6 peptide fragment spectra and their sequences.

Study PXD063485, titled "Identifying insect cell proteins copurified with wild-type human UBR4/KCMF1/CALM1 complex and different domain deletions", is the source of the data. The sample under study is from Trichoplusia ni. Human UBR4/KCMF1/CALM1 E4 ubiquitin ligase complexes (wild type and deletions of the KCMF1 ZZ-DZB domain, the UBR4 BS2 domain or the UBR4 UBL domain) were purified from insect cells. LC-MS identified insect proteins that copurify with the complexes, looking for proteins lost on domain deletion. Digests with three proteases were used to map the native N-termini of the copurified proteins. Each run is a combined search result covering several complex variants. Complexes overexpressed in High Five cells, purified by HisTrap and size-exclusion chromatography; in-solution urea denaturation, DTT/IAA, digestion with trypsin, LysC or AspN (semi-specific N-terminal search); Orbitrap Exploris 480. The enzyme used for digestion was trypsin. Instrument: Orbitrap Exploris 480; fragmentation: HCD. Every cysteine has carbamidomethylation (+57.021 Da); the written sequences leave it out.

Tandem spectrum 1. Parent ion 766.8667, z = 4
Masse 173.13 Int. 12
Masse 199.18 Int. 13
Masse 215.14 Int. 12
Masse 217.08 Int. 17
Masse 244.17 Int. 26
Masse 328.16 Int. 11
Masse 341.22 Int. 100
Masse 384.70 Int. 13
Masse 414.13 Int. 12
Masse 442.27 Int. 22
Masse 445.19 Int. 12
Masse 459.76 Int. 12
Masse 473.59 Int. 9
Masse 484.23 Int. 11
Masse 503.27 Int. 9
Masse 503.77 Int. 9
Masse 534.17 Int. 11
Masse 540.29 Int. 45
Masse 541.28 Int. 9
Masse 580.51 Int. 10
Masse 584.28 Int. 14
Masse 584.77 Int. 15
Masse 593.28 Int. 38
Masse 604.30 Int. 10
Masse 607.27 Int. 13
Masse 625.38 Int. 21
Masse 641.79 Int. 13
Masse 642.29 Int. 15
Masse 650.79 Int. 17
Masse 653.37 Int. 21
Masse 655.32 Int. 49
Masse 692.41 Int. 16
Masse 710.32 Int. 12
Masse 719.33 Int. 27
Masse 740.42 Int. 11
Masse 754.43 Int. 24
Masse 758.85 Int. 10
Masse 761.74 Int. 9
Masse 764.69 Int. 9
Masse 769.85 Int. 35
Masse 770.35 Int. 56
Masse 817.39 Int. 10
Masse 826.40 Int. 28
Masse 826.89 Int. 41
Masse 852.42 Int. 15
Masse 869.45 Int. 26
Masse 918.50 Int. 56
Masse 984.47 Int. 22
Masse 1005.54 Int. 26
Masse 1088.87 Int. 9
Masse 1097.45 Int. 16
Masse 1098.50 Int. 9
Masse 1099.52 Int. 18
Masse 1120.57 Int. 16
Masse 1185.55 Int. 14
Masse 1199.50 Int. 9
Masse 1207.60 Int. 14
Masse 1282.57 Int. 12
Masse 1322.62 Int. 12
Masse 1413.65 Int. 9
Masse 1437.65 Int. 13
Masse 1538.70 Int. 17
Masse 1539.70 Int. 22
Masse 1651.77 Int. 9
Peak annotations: y2 +PK = 244.17, y3 +P = 341.22, y4 +T = 442.27, y6 +LH = 692.41, y8 +PE = 918.50, y8 2+ = 459.76, y9 +S = 1005.54, y9 2+ = 503.27, y10 +D = 1120.57, y11 +S = 1207.60, y11 2+ = 604.30, y12 +D = 1322.62, y13 +D = 1437.65, y13 2+ = 719.33, y14 +T = 1538.70, y14 2+ = 769.85, y15 +L = 1651.77, y15 2+ = 826.40, y20 2+ = 1098.50, b5 = 541.28, b6 +N = 655.32, b6 2+ = 328.16, b7 2+ +L = 384.70, b8 +T = 869.45, b9 +D = 984.47, b10 +D = 1099.52, b11 2+ +N = 607.27, b12 2+ +S = 650.79, b13 +L = 1413.65, y13-H2O 2+ = 710.32, y15-H2O 2+ = 817.39, b8-NH3 = 852.42, b9-NH3 2+ = 484.23, b12-H2O = 1282.57, b12-H2O 2+ = 641.79, int LT = 215.14, int TD = 217.08, int LTDD = 445.19, int PRATN = 540.29, int PRATNL = 653.37, y9 2+ 13C = 503.77, b12-H2O 2+ 13C = 642.29, y14 2+ 13C = 770.35, y14 13C = 1539.70
Putative peptide: DPRATNLTDDNSLLTDDSDSPELHTPPK (confident)
Precursor mass error: +3.5 ppm
Protein match: Inner centromere protein A isoform X1 (LOC113502905, A0A7E5WIE1)
Position in protein: 465-492

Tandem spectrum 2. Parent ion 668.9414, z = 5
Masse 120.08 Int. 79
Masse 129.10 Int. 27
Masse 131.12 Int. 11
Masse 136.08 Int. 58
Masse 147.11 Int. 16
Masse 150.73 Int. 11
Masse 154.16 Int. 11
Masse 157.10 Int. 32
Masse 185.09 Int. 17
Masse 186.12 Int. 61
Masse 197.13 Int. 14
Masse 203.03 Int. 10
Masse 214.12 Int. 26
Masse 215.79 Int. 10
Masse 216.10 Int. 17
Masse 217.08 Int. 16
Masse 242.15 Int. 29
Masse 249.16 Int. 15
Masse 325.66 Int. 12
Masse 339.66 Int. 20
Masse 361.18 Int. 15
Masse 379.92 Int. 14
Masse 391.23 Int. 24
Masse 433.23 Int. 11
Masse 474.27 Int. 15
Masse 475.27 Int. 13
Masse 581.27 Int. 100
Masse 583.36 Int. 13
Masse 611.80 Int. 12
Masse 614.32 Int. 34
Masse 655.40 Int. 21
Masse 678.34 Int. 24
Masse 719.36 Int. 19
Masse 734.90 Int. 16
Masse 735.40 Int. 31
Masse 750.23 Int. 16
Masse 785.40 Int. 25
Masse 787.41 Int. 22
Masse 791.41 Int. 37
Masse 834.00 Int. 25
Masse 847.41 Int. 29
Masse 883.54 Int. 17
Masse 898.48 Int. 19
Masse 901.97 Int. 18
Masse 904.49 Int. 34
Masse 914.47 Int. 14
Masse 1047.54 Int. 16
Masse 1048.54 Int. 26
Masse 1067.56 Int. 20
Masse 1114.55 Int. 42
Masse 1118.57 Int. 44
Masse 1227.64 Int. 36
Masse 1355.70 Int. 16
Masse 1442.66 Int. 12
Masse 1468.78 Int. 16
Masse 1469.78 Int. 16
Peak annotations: y1 +K = 147.11, y3 +PF = 391.23, y6 +HQE = 785.40, y7 +I = 898.48, y9 +SE = 1114.55, y10 +L = 1227.64, y10 2+ = 614.32, y11 +Q = 1355.70, y11 2+ = 678.34, y12 +I = 1468.78, y12 2+ = 734.90, b2 +SP = 185.09, b6 = 581.27, b8 +PL = 791.41, b9 +L = 904.49, b10 +Y = 1067.56, y1-H2O = 129.10, a2 = 157.10, int NT = 216.10, int TD = 217.08, int IQ = 242.15, immonium F = 120.08, immonium Y = 136.08, y12 13C = 1469.78
Putative peptide: SPPGQNPLLYNTDTFNIIQLSEIHQEPFK (fairly confident)
Precursor mass error: -2.1 ppm
Protein match: Uncharacterized protein LOC113496134 (LOC113496134, A0A7E5VRY9)
Position in protein: 122-150

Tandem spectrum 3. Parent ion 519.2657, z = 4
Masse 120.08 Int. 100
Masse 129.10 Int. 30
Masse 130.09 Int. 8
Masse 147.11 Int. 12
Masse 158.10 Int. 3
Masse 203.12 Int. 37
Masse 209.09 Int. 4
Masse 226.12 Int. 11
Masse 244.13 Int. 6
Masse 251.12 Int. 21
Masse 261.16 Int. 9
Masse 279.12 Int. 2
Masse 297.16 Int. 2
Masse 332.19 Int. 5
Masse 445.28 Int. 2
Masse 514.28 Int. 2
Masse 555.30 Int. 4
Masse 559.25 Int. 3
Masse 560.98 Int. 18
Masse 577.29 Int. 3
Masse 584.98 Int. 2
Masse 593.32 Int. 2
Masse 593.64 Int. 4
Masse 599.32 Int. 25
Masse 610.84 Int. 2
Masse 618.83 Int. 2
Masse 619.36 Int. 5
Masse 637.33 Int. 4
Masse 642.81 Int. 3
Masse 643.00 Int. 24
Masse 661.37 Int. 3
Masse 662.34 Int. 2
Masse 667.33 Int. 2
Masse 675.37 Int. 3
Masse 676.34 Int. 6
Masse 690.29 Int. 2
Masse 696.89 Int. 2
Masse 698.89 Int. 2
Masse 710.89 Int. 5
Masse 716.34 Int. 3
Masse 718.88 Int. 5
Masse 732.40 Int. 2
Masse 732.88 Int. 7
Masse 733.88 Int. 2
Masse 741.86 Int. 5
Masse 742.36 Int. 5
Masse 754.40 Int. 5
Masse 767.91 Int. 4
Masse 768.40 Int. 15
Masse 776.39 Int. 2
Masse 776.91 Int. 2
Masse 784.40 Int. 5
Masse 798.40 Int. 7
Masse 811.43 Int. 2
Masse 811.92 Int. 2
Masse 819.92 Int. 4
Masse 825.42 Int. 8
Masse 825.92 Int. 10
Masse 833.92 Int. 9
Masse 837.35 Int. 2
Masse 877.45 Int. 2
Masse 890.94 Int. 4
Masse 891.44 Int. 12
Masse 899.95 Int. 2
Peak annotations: y1 +K = 147.11, y2 +N = 261.16, y3 +A = 332.19, y4 +I = 445.28, y9 2+ = 514.28, y11 2+ +PL = 619.36, y15 3+ = 560.98, y16 3+ +D = 599.32, y17 3+ +M = 643.00, b2 +FM = 279.12, b7 = 837.35, b12 2+ = 716.34, y1-H2O = 129.10, y1-NH3 = 130.09, y2-NH3 = 244.13, y11-NH3 2+ = 610.84, a2 = 251.12, immonium F = 120.08
Putative peptide: FMDERGTPLNRNPTIANK (confident)
Precursor mass error: -4.3 ppm
Protein match: AT-rich interactive domain-containing protein 4A isoform X2 (LOC113504862, A0A7E5WQX1)
Position in protein: 291-308

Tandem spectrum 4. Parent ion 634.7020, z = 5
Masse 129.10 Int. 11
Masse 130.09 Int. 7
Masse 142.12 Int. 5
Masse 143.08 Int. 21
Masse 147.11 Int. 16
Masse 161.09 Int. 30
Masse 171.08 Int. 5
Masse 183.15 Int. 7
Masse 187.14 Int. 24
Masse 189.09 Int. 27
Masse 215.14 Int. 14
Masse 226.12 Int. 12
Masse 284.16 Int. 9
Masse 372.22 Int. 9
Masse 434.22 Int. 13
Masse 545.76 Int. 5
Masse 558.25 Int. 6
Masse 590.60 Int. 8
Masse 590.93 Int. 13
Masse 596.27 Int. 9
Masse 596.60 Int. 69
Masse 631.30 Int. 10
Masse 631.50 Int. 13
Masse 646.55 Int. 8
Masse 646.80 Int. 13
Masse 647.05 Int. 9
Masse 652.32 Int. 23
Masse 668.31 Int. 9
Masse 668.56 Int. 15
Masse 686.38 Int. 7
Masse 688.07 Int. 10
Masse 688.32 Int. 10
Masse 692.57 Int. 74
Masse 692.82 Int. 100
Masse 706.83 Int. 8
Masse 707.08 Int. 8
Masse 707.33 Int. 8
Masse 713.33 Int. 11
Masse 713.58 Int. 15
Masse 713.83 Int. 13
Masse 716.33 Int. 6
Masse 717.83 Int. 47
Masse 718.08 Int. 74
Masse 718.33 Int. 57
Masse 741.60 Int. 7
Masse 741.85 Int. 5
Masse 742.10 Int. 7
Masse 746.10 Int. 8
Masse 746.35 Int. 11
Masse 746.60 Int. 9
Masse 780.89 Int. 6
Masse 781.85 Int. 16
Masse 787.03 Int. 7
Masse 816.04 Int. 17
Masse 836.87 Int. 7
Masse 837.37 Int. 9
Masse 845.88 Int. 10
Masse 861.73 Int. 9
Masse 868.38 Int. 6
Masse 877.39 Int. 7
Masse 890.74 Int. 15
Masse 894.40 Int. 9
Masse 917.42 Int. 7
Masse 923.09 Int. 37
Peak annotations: y1 +K = 147.11, y4 +ASE = 434.22, y10 2+ = 545.76, y12 2+ +NV = 652.32, y15 2+ +SGI = 780.89, y18 3+ +TDD = 631.30, y22 3+ = 787.03, y23 3+ +S = 816.04, y24 3+ +H = 861.73, y25 3+ +S = 890.74, y26 3+ +P = 923.09, b2 +ST = 189.09, b17 2+ = 877.39, y1-H2O = 129.10, y1-NH3 = 130.09, b2-H2O = 171.08, b3-H2O = 284.16, b17-H2O 2+ = 868.38, a2 = 161.09
Putative peptide: STITPSHSHSRSTDDSGINVSRNPSDASEK (fairly confident)
Precursor mass error: +2.2 ppm
Protein match: Rho guanine nucleotide exchange factor 1-like isoform X1 (LOC113497288, A0A7E5VW62)
Position in protein: 458-487

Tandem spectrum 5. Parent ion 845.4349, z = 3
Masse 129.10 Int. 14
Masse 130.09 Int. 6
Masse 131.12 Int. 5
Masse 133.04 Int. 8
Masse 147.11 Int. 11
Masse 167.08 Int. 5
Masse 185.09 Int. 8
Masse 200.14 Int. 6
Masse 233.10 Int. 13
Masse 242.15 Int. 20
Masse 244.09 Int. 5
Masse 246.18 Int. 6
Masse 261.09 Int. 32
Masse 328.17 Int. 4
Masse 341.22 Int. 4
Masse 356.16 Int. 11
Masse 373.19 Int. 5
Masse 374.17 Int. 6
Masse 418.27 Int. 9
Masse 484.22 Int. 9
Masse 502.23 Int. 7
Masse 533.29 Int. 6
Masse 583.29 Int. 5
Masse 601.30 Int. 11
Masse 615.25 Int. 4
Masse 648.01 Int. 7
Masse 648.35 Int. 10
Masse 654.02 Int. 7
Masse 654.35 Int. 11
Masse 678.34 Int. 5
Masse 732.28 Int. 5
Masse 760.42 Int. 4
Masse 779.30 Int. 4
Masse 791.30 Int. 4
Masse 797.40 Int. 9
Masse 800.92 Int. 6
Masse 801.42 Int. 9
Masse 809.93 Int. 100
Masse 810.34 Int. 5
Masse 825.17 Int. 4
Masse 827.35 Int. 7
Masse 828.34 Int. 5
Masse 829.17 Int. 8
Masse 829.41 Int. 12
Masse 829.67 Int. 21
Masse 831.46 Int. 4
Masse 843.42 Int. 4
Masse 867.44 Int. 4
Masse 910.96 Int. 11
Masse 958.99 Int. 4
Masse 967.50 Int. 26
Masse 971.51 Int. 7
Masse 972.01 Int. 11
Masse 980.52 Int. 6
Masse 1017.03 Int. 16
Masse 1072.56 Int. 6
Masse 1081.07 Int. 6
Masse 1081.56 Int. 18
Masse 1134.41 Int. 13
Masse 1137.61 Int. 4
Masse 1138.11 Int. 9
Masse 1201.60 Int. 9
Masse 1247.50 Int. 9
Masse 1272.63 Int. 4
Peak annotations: y1 +K = 147.11, y2 +V = 246.18, y4 +AT = 418.27, y5 +D = 533.29, y7 +QV = 760.42, y8 +A = 831.46, y15 2+ = 809.93, y16 2+ +D = 867.44, y17 2+ +S = 910.96, y18 2+ +L = 967.50, y19 2+ +V = 1017.03, y20 2+ +Q = 1081.07, y21 2+ +I = 1137.61, b2 +EM = 261.09, b3 +I = 374.17, b4 +Q = 502.23, b5 +V = 601.30, b7 +LS = 801.42, y1-H2O = 129.10, y1-NH3 = 130.09, y15-H2O 2+ = 800.92, y18-NH3 2+ = 958.99, y20-NH3 2+ = 1072.56, b3-H2O = 356.16, b4-H2O = 484.22, b5-H2O = 583.29, b15-H2O 2+ = 843.42, a2 = 233.10, int IQ = 242.15, int IQV = 341.22, int MIQ = 373.19, y21 2+ 13C = 1138.11
Putative peptide: EMIQVLSDPRYGSNLAQVDATVK (confident)
Precursor mass error: -0.7 ppm
Protein match: Spectrin beta chain, non-erythrocytic 1 isoform X1 (LOC113507246, A0A7E5WZP3)
Position in protein: 453-475

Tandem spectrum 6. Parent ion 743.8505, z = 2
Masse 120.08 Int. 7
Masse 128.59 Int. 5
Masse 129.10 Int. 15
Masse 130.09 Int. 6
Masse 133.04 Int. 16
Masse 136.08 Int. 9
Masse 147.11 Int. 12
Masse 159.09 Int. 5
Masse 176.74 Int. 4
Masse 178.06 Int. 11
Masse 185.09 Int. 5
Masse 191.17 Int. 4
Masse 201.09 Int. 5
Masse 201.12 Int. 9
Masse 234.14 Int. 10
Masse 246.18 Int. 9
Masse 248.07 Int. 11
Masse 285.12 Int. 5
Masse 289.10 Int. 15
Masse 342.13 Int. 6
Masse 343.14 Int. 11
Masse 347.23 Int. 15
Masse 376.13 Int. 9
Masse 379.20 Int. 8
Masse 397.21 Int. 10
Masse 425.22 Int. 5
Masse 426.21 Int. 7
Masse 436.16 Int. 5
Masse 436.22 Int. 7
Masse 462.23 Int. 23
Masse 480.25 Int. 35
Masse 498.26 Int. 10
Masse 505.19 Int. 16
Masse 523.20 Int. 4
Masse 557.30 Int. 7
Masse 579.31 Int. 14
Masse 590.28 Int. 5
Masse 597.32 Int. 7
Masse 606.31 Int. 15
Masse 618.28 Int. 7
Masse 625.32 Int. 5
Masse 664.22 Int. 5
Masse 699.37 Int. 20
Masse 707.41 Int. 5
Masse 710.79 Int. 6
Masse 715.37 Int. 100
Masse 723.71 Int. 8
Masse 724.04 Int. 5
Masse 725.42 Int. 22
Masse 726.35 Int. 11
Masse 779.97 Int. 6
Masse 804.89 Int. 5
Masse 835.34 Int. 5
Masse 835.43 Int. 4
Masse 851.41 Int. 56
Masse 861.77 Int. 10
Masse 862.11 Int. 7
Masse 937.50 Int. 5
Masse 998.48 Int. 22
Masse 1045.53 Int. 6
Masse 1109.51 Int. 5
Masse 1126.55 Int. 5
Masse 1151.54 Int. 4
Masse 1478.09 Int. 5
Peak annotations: y1 +K = 147.11, y2 +S = 234.14, y3 +I = 347.23, y5 +DY = 625.32, y7 +PE = 851.41, y7 2+ = 426.21, y8 +F = 998.48, y9 +Q = 1126.55, b2 +IS = 201.12, y1-H2O = 129.10, y1-NH3 = 130.09, y9-NH3 = 1109.51, b3-H2O = 343.14, b5-H2O = 618.28, int PED = 342.13, int SCQ = 376.13, int CQF = 436.16, int PEDY = 505.19, int SCQF = 523.20, immonium F = 120.08, immonium C(cam) = 133.04, immonium Y = 136.08
Putative peptide: ISCQFPEDYISK (confident)
Precursor mass error: +3.7 ppm
Protein match: GATOR complex protein NPRL2-like (LOC113504071, A0A7E5WMI3)
Position in protein: 61-72